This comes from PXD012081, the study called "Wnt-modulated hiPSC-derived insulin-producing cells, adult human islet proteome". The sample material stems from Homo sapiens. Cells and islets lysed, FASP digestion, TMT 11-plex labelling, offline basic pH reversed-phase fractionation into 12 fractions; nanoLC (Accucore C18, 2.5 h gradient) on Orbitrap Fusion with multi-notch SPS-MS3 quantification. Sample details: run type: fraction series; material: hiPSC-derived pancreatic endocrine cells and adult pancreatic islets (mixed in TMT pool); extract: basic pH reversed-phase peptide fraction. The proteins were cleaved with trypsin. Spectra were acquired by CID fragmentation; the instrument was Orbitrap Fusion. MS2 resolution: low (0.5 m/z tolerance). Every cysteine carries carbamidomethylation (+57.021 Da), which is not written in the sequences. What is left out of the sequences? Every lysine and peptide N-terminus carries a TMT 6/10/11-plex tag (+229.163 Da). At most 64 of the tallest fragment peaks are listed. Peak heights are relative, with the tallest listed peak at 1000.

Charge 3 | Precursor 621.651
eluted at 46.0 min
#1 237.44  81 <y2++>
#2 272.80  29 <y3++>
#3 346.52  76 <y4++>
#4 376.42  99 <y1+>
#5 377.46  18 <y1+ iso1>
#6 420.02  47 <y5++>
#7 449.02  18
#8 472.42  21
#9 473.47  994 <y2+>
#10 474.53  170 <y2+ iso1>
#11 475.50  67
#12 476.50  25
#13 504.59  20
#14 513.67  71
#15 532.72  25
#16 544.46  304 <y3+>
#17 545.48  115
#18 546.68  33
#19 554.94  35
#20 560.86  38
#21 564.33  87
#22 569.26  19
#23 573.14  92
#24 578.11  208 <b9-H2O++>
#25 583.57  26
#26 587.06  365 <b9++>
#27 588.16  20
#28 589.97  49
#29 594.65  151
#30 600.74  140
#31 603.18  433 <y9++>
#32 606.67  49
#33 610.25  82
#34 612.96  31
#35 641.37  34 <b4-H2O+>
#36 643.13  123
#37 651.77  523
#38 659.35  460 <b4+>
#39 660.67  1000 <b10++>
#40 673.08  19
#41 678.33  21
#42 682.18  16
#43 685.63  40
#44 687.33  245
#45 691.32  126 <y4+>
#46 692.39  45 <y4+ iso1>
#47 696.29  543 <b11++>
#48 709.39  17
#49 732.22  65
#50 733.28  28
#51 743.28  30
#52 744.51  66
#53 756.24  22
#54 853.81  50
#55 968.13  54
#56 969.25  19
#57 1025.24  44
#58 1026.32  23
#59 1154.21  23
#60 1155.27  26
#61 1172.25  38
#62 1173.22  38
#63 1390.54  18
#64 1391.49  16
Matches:
1. EGENPPDGFM[+15.9949]APK (prob. 0.99)
Formula: C76[13C]8H129N17[15N]2O26S; Bond coverage: 6 of 12; Species: Homo sapiens; Residues the ladder does not order: E1-N4, P5-G8